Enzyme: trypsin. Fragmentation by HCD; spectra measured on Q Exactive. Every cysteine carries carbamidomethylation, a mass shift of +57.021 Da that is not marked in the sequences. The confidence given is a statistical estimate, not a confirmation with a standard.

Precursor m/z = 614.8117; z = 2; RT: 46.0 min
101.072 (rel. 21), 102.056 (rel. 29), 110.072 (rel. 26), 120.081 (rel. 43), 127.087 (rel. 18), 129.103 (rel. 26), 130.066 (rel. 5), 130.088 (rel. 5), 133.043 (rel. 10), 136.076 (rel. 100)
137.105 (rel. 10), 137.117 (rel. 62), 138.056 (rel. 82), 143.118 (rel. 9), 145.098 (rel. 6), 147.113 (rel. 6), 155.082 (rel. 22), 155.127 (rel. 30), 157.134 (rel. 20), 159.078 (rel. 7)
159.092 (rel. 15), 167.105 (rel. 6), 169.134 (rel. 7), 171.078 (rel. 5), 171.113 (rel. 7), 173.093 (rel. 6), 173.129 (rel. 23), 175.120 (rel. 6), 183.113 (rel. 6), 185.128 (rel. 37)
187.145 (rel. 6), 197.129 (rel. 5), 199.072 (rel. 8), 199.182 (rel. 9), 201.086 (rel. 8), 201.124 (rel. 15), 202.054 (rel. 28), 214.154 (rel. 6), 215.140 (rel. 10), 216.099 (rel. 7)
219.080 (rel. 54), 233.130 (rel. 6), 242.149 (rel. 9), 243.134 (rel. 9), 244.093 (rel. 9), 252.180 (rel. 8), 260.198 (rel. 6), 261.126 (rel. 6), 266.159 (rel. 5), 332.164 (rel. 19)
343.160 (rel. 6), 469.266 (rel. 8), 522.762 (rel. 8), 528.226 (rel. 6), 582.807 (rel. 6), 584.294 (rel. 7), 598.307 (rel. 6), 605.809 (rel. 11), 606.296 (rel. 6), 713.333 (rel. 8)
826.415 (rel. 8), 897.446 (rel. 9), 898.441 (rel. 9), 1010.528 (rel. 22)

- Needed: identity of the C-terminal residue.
  Lysine (K)

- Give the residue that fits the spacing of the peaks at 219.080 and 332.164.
  The observed gap, 113.084, agrees with the residue mass of leucine or isoleucine (L/I), 113.084.

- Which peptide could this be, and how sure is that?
  AM(+15.99)LAIEDWQK(+8.01)
Estimated probability: 99%
Other possibilities: none close

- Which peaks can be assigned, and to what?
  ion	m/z
y1	155.127
y3	469.266
y4	584.294
y5	713.333
y6	826.415
y7	897.446
y8	1010.528
b2	219.080
b3	332.164
y1-18	137.117
y2-17	266.159
b2-64	155.082
parent-64^2	582.807
parent-18^2	605.809
parent-17^2	606.296
immonium Q	101.072
immonium E	102.056
immonium W	159.092

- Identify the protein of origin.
  EH domain-binding protein 1-like protein 1 (EHBP1L1, Q8N3D4, Homo sapiens), residues 1447 to 1456 (not unique: other genes encoding it, 1).